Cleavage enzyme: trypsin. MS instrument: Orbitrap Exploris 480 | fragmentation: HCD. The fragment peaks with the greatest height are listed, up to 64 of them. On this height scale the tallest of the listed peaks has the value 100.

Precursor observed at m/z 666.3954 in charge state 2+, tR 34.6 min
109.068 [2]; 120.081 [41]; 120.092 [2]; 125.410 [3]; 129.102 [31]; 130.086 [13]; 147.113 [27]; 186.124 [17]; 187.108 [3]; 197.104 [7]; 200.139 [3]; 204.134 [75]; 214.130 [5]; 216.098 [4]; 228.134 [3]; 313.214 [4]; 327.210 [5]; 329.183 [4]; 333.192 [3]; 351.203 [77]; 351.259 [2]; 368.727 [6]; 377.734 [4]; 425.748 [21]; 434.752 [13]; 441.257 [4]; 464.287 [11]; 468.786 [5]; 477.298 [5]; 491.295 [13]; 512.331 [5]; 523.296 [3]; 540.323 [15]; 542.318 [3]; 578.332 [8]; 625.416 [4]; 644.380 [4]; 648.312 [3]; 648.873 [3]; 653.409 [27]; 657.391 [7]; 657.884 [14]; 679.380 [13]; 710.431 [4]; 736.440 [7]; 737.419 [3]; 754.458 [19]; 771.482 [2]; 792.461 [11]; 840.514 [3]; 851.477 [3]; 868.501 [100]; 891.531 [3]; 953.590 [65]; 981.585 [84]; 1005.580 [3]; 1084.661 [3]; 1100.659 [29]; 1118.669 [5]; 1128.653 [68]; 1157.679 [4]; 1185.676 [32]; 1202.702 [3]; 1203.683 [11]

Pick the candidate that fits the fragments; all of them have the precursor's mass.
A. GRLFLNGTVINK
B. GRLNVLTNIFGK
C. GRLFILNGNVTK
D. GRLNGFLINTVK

B fits best.

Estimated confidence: near certain
Marked peaks: 147.11 is y1, 204.13 is y2, 351.20 is y3, 464.29 is y4, 578.33 is y5, 679.38 is y6, 792.46 is y7, 891.53 is y8, 1005.58 is y9, 214.13 is b2, 441.26 is b4, 540.32 is b5, 653.41 is b6, 754.46 is b7, 377.73 is b7++, 868.50 is b8, 434.75 is b8++, 981.59 is b9, 491.30 is b9++, 1128.65 is b10, 1185.68 is b11, 129.10 is y1-H2O, 130.09 is y1-NH3, 186.12 is y2-H2O, 187.11 is y2-NH3, 333.19 is y3-H2O, 197.10 is b2-NH3, 523.30 is b5-NH3, 736.44 is b7-H2O, 368.73 is b7-H2O++, 851.48 is b8-NH3, 425.75 is b8-H2O++, 512.33 is a5, 625.42 is a6, 953.59 is a9, 1100.66 is a10, 1157.68 is a11, 657.39 is precursor-H2O++, 657.88 is precursor-NH3++, 200.14 is int. LN-CO, 216.10 is int. TN, 228.13 is int. LN, 329.18 is int. LTN, 120.08 is imm(F)